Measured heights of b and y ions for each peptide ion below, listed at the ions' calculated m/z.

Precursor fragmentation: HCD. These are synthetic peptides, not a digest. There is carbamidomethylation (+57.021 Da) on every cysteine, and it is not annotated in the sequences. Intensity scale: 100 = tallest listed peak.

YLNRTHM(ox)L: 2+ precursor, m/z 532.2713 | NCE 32
277.155;12% (b2)
279.137;36% (y2)
393.206;80% (b6++)
394.198;8% (y6++)
416.196;6% (y3)
450.740;18% (y7++)
466.724;49% (b7++)
547.299;14% (b4)
648.346;18% (b5)
785.405;100% (b6)
787.388;57% (y6)
900.472;20% (y7)

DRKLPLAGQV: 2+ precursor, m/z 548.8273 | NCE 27
118.086;4% (y1)
246.145;15% (y2)
272.135;5% (b2)
303.166;19% (y3)
362.229;5% (b6++)
374.203;9% (y4)
397.748;23% (b7++)
400.230;8% (b3)
426.259;10% (b8++)
487.287;2% (y5)
490.288;100% (b9++)
491.314;32% (y9++)
513.314;68% (b4)
584.340;49% (y6)
610.367;2% (b5)
697.424;5% (y7)
723.451;46% (b6)
794.488;83% (b7)
825.519;2% (y8)
851.510;52% (b8)
979.568;10% (b9)

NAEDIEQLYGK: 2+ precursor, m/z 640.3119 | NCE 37
147.113;20% (y1)
186.087;76% (b2)
204.134;77% (y2)
315.130;27% (b3)
367.198;100% (y3)
430.157;16% (b4)
480.282;46% (y4)
543.241;2% (b5)
608.340;18% (y5)
737.383;30% (y6)
850.467;14% (y7)
965.494;19% (y8)
1094.536;11% (y9)
1165.573;2% (y10)

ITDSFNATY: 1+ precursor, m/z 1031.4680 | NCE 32
182.081;24% (y1)
215.139;100% (b2)
283.129;75% (y2)
330.166;63% (b3)
354.166;13% (y3)
417.198;87% (b4)
564.266;26% (b5)
615.277;29% (y5)
678.309;32% (b6)
749.346;54% (b7)
850.394;7% (b8)

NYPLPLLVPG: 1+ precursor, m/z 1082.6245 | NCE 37
173.092;14% (y2)
272.160;5% (y3)
278.114;34% (b2)
375.166;100% (b3)
488.250;6% (b4)
585.303;3% (b5)
698.387;5% (b6)
811.471;2% (b7)

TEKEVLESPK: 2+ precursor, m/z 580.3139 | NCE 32
147.113;8% (y1)
231.098;31% (b2)
244.166;52% (y2)
331.198;38% (y3)
359.193;7% (b3)
460.240;16% (y4)
465.269;100% (y8++)
488.235;25% (b4)
529.790;13% (y9++)
573.324;35% (y5)
587.304;10% (b5)
672.393;53% (y6)
700.388;5% (b6)
801.435;83% (y7)
829.430;5% (b7)
916.462;7% (b8)
929.530;62% (y8)
1058.573;3% (y9)

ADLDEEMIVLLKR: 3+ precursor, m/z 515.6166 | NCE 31
175.119;20% (y1)
187.071;41% (b2)
265.195;3% (y4++)
300.155;4% (b3)
303.214;16% (y2)
314.729;5% (y5++)
371.271;5% (y6++)
415.182;3% (b4)
416.298;25% (y3)
436.791;12% (y7++)
501.312;18% (y8++)
529.382;49% (y4)
565.834;41% (y9++)
623.347;100% (y10++)
628.450;77% (y5)
673.268;2% (b6)
679.889;69% (y11++)
737.403;29% (y12++)
741.535;45% (y6)
804.308;2% (b7)
872.575;30% (y7)
1001.618;15% (y8)
1130.660;5% (y9)
1245.687;6% (y10)

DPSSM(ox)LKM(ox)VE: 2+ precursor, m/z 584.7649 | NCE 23
148.060;43% (y1)
213.087;15% (b2)
247.129;35% (y2)
300.119;19% (b3)
387.151;6% (b4)
391.693;2% (y6++)
394.164;11% (y3)
461.704;54% (b8++)
478.725;15% (y8++)
511.238;100% (b9++)
522.259;20% (y4)
527.251;41% (y9++)
534.186;9% (b5)
635.343;17% (y5)
647.271;20% (b6)
775.365;28% (b7)
782.379;17% (y6)
869.411;24% (y7)
922.401;46% (b8)
956.443;20% (y8)
1021.469;30% (b9)

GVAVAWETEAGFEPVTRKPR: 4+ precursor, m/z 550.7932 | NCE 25
157.097;23% (b2)
228.134;28% (b3)
327.203;11% (b4)
377.221;3% (y9+++)
396.228;3% (y10+++)
398.240;6% (b5)
419.907;9% (y11+++)
427.272;13% (y7++)
491.793;15% (y8++)
496.604;6% (y13+++)
565.327;20% (y9++)
584.319;3% (b6)
593.838;100% (y10++)
601.644;18% (y15+++)
625.323;17% (y16+++)
629.357;90% (y11++)
658.346;13% (y17+++)
676.018;8% (b19+++)
682.025;17% (y18+++)
693.878;39% (y12++)
713.362;8% (b7)
744.402;51% (y13++)
808.923;40% (y14++)
814.409;3% (b8)
901.963;15% (y15++)
937.481;28% (y16++)
943.452;9% (b9)

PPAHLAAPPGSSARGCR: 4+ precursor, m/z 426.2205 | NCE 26
175.119;1% (y1)
202.108;3% (b4++)
258.650;20% (b5++)
294.169;31% (b6++)
316.487;4% (y9+++)
329.687;19% (b7++)
348.838;56% (y10+++)
378.214;2% (b8++)
397.190;1% (y7++)
403.209;29% (b4)
425.701;10% (y8++)
474.227;100% (y9++)
479.577;7% (y14+++)
503.256;1% (y15+++)
516.293;5% (b5)
522.754;83% (y10++)
535.607;12% (y16+++)
558.272;31% (y11++)
587.330;9% (b6)
593.791;26% (y12++)
650.333;6% (y13++)
658.367;28% (b7)

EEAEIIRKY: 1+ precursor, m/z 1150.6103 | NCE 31
259.092;7% (b2)
310.176;11% (y2)
330.130;13% (b3)
459.172;43% (b4)
466.277;9% (y3)
572.256;28% (b5)
579.361;9% (y4)
685.340;6% (b6)
692.445;31% (y5)
841.441;35% (b7)
892.525;70% (y7)
969.536;100% (b8)
1021.568;25% (y8)